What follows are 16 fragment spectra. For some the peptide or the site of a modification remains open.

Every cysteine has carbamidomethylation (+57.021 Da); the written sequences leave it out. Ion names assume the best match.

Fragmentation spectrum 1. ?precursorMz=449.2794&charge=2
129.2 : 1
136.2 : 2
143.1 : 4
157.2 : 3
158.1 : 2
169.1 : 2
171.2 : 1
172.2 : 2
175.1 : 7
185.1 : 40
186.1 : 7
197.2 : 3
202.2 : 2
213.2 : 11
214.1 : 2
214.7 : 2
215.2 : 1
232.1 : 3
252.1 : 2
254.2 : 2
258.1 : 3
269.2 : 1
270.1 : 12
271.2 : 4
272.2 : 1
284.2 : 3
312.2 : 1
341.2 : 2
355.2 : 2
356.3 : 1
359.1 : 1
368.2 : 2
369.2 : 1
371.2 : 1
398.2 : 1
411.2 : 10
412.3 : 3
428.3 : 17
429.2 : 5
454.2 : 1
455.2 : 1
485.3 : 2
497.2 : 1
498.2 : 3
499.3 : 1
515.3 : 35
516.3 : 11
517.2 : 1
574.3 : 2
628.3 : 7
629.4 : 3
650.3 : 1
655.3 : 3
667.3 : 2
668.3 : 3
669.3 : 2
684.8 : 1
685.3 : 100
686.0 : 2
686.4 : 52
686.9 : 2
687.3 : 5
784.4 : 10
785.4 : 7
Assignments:
m/z 157.2: y1-H2O
m/z 175.1: y1
m/z 185.1: a2
m/z 213.2: b2
m/z 254.2: y2-H2O
m/z 368.2: y3-H2O
m/z 667.3: y6-H2O
m/z 668.3: y6-NH3
m/z 669.3: y6-NH3 iso1
m/z 685.3: y6
m/z 784.4: y7
Possible sequences: {"IVSVINPR": 0.50, "other": 0.50}
Precursor neutral mass: 896.544 Da

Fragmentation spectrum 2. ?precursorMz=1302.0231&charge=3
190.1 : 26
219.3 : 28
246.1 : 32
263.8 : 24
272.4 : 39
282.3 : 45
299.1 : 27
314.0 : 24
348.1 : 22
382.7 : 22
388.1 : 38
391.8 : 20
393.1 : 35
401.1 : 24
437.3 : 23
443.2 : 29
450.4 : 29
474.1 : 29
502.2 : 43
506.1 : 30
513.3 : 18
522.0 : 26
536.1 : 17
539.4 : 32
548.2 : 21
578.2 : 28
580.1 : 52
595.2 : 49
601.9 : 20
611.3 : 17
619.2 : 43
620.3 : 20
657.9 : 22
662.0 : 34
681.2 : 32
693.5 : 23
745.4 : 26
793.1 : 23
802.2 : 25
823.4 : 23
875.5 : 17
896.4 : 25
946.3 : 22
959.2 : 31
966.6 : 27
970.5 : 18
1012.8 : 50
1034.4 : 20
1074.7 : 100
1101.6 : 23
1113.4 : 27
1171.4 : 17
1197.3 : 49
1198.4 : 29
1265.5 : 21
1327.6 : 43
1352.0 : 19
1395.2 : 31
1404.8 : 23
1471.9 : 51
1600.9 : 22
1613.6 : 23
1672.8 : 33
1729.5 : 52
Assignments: no ion series assigned
Possible sequences: not identified
Precursor neutral mass: 3903.047 Da

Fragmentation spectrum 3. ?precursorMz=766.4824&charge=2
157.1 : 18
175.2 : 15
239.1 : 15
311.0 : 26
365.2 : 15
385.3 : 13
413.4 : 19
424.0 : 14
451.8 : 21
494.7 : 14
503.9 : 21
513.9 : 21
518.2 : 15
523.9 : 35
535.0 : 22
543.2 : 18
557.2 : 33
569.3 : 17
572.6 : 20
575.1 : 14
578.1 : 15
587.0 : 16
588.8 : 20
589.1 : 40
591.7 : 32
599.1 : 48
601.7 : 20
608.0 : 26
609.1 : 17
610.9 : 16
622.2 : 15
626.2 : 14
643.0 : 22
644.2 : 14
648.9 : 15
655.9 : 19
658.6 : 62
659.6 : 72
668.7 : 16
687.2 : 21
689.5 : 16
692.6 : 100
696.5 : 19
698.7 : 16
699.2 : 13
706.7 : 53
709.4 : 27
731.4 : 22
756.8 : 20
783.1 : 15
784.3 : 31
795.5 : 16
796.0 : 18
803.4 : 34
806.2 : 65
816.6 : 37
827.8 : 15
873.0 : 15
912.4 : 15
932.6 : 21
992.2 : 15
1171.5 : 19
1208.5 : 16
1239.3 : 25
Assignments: no ion series assigned
Possible sequences: not identified
Precursor neutral mass: 1530.950 Da

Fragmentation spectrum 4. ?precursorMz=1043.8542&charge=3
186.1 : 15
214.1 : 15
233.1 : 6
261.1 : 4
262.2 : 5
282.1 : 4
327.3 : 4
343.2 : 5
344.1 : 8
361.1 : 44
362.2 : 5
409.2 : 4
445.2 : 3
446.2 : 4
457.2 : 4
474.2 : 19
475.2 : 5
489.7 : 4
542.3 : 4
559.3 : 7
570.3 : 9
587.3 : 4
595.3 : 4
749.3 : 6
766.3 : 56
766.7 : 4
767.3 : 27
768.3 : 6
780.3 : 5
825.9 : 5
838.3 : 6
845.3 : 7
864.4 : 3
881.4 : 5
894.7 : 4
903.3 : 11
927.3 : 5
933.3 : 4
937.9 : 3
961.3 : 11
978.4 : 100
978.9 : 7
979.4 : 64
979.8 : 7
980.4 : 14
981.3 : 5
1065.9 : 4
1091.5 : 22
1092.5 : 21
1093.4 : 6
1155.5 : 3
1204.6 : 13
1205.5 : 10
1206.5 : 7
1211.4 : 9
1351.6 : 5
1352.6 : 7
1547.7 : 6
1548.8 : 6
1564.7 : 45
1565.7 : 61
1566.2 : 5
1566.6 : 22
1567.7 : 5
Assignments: no ion series assigned
Possible sequences: no peptide assigned
Precursor neutral mass: 3128.541 Da

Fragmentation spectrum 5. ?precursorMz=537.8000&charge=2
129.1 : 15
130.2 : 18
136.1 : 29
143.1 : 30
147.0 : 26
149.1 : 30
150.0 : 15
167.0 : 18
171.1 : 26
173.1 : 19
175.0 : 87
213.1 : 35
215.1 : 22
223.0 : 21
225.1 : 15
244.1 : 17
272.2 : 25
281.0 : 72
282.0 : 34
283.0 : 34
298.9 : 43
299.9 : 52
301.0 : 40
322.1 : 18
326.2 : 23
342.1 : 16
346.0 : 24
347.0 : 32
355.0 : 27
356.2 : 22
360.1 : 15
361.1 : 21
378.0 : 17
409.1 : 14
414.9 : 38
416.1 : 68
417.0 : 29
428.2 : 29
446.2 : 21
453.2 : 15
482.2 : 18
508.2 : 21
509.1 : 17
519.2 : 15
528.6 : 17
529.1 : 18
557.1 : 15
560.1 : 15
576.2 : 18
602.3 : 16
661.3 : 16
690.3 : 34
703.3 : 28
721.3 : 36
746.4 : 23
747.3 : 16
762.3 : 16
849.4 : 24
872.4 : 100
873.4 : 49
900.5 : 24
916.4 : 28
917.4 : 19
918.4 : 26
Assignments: no ion series assigned
Possible sequences: no reliable match
Precursor neutral mass: 1073.585 Da

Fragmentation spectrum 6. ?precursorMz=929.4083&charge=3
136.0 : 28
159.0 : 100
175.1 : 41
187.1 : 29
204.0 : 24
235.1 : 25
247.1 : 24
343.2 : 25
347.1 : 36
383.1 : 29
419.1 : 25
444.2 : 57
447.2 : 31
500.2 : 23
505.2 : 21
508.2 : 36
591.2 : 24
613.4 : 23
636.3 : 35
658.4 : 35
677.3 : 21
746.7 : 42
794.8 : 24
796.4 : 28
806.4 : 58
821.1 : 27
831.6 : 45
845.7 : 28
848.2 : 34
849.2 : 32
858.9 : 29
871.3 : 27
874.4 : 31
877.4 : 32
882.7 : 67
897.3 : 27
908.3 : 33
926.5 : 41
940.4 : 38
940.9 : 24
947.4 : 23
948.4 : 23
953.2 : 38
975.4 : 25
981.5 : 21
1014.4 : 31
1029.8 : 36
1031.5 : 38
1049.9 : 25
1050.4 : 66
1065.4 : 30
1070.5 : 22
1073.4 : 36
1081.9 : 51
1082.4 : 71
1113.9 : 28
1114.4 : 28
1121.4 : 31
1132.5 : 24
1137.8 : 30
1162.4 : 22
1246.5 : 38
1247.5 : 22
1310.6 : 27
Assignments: no ion series assigned
Possible sequences: no reliable match
Precursor neutral mass: 2785.203 Da

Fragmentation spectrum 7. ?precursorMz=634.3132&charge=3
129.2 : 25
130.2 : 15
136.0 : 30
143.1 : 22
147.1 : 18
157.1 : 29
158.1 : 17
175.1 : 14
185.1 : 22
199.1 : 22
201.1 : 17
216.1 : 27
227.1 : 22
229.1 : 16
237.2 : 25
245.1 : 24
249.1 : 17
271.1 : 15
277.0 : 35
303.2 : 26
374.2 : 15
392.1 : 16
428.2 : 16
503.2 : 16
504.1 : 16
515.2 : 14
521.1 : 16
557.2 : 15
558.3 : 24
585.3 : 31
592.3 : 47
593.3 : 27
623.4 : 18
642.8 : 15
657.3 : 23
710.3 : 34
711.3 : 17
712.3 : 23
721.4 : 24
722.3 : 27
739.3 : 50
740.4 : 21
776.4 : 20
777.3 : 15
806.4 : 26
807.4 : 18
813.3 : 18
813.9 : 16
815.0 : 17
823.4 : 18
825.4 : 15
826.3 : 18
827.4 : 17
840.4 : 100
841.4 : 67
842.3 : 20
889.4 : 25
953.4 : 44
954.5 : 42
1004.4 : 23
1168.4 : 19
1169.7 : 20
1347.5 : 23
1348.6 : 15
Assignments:
m/z 147.1: y1
m/z 227.1: b2-H2O
m/z 245.1: b2
m/z 303.2: y2
m/z 374.2: b3-H2O
m/z 392.1: b3
m/z 504.1: y13 3+ or b4-NH3
m/z 521.1: b4
m/z 585.3: y10 2+
m/z 592.3: y5
m/z 722.3: y6-NH3
m/z 739.3: y6
m/z 740.4: y6 iso1
m/z 823.4: y7-NH3
m/z 840.4: y7
m/z 841.4: y7 iso1
m/z 953.4: y8
m/z 1168.4: y10
Possible sequences: {"EDFEVISQLTFSSDRK": 0.99}
Precursor neutral mass: 1899.918 Da
Stretches of unproven order: E1-D2, V5-I6, S7-Q8, S12-D14

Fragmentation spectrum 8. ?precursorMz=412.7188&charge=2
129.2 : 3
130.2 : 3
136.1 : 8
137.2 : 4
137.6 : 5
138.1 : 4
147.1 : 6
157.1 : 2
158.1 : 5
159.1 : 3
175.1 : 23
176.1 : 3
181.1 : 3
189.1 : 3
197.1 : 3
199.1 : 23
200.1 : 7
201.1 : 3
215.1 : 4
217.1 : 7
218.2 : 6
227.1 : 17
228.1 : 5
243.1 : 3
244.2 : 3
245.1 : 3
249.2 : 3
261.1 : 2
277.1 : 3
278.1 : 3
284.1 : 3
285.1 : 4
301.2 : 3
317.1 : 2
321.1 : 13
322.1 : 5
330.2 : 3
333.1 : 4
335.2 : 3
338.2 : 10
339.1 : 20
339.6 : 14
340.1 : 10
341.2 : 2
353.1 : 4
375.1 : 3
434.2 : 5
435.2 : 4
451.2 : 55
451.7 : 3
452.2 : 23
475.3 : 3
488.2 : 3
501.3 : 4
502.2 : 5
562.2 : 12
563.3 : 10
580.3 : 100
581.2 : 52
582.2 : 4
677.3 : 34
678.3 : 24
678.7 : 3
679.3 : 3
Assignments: no ion series assigned
Possible sequences: unknown
Precursor neutral mass: 823.423 Da

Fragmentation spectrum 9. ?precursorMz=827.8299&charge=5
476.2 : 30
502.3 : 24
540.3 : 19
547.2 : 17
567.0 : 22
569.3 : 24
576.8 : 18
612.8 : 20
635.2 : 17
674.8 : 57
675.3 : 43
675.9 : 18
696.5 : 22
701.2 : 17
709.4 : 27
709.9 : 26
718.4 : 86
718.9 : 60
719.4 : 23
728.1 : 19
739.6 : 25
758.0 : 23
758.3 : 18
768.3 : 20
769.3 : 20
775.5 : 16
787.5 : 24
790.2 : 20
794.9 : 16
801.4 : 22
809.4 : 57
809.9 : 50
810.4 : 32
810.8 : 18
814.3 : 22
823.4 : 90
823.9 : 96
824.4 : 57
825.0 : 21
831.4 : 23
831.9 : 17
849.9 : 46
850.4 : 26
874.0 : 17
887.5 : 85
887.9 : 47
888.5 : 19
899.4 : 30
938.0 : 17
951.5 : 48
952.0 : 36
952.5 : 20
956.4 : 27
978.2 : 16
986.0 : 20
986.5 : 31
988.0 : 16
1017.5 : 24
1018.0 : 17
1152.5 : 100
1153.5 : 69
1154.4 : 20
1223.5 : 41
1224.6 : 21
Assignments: no ion series assigned
Possible sequences: no confident match
Precursor neutral mass: 4134.113 Da

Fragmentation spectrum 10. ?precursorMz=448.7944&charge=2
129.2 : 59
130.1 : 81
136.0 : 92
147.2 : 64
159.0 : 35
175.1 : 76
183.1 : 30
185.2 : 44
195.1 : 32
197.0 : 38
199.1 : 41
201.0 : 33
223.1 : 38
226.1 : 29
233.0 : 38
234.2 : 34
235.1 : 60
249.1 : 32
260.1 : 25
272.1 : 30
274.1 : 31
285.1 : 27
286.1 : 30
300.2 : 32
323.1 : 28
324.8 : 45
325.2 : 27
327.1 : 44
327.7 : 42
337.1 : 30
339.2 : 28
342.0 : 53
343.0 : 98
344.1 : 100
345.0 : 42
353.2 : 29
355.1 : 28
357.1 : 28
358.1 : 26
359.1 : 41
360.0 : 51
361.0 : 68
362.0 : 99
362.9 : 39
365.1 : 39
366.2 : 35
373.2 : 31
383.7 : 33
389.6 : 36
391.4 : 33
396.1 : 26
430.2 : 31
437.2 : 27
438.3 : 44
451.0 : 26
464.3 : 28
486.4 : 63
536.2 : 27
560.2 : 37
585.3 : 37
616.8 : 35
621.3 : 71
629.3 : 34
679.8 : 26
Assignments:
m/z 147.2: y1
m/z 201.0: b2
m/z 260.1: y2
m/z 286.1: a3
m/z 355.1: y3-H2O
m/z 373.2: y3
m/z 486.4: y4
Possible sequences: {"EAIPILIK": 0.65, "other": 0.35}
Precursor neutral mass: 895.574 Da

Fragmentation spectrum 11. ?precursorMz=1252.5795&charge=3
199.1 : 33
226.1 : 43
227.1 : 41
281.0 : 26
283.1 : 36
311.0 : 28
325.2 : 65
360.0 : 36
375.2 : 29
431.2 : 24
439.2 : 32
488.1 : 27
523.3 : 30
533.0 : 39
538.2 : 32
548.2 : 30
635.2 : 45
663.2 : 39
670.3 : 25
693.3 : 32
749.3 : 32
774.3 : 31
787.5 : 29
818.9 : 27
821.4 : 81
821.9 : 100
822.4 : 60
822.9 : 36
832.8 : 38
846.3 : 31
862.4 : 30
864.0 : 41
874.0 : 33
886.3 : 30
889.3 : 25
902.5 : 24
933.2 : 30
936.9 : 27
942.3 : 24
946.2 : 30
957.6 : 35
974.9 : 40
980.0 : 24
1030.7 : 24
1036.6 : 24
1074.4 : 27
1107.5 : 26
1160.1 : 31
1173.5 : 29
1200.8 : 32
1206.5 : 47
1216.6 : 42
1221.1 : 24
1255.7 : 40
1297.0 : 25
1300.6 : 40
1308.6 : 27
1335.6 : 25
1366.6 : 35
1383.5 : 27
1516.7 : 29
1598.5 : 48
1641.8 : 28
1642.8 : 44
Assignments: no ion series assigned
Possible sequences: no peptide assigned
Precursor neutral mass: 3754.717 Da

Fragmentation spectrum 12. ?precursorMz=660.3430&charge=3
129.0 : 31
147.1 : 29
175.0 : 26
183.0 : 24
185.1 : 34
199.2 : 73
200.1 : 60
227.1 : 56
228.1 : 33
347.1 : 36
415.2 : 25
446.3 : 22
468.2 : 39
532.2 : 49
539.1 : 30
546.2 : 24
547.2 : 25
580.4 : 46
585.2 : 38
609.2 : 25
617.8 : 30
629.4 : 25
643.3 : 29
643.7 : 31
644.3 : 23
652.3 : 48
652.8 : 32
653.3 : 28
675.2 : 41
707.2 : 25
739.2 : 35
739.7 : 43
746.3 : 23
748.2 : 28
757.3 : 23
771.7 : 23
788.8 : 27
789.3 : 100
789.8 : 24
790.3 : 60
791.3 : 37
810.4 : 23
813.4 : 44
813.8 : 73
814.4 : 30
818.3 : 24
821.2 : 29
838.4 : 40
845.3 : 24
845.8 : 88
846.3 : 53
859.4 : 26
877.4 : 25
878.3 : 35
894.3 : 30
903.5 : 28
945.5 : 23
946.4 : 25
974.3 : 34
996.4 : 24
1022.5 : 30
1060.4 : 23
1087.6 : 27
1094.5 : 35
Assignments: no ion series assigned
Possible sequences: unassigned
Precursor neutral mass: 1978.007 Da

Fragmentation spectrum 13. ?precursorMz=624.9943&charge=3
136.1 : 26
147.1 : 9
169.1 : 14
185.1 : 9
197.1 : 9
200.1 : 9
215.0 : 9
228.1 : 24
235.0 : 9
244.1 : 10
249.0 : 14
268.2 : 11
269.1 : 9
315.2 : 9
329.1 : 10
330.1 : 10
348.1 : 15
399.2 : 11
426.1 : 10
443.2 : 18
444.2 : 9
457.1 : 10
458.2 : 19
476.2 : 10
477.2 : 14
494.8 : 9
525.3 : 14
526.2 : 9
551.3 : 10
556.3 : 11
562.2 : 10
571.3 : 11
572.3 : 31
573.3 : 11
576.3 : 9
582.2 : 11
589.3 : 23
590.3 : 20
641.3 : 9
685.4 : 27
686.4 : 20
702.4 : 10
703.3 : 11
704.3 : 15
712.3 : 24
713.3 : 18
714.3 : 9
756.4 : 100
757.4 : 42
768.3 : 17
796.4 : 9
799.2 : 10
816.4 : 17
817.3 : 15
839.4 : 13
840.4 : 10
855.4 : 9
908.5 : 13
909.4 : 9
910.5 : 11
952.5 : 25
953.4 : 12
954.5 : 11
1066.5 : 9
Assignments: no ion series assigned
Possible sequences: no peptide assigned
Precursor neutral mass: 1871.961 Da

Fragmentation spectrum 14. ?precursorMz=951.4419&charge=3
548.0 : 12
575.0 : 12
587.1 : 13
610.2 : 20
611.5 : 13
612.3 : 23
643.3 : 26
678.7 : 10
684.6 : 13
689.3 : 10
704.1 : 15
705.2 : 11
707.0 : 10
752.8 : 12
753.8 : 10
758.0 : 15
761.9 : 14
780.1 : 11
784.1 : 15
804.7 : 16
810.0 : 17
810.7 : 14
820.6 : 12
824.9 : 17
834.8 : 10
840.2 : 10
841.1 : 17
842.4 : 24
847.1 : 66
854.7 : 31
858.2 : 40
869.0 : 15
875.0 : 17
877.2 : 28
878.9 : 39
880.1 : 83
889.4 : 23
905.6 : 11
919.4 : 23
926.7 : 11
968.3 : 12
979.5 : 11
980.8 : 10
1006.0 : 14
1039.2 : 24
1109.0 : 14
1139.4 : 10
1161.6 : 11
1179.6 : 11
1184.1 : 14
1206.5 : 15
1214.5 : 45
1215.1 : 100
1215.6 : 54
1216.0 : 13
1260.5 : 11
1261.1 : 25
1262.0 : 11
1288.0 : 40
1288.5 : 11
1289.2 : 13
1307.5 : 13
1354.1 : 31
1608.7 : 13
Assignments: no ion series assigned
Possible sequences: not identified
Precursor neutral mass: 2851.304 Da

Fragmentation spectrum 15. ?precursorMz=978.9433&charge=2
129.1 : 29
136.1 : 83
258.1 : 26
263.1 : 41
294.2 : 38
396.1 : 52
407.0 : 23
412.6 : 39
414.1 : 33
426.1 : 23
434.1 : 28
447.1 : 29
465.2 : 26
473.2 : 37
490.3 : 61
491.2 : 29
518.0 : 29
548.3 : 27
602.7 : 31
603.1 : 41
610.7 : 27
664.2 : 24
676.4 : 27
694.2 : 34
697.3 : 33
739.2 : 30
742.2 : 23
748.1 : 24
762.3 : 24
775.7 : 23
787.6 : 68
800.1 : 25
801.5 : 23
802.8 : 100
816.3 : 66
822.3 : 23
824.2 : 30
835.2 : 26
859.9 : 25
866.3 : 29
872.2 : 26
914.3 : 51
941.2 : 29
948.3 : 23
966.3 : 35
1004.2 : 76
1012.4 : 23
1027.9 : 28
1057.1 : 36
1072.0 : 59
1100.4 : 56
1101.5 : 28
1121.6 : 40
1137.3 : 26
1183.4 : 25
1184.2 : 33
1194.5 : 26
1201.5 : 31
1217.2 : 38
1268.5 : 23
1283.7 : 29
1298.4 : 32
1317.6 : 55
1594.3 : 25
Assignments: no ion series assigned
Possible sequences: no confident match
Precursor neutral mass: 1955.872 Da

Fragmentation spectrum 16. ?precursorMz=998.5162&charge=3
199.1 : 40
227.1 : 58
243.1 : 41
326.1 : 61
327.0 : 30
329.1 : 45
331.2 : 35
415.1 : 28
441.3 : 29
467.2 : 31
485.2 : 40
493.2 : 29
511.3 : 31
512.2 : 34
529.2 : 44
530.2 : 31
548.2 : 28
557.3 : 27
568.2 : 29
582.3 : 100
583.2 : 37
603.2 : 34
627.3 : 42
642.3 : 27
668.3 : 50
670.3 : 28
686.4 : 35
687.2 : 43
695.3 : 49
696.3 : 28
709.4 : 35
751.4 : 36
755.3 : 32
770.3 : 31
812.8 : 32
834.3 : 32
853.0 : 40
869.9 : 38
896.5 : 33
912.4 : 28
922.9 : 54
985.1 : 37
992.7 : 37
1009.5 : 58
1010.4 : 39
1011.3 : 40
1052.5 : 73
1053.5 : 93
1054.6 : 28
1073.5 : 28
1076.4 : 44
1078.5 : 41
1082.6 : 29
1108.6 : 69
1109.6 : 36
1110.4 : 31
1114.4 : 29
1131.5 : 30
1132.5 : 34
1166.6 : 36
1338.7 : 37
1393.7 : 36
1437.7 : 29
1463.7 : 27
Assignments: no ion series assigned
Possible sequences: no peptide assigned
Precursor neutral mass: 2992.527 Da

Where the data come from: Taxon: Trichodesmium erythraeum IMS101. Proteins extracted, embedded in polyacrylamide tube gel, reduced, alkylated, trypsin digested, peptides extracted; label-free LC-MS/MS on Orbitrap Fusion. Sample details: strain: IMS101. The proteins were cleaved with trypsin. MS used: Orbitrap Fusion. The fragment scans are low resolution (about ±0.5 m/z).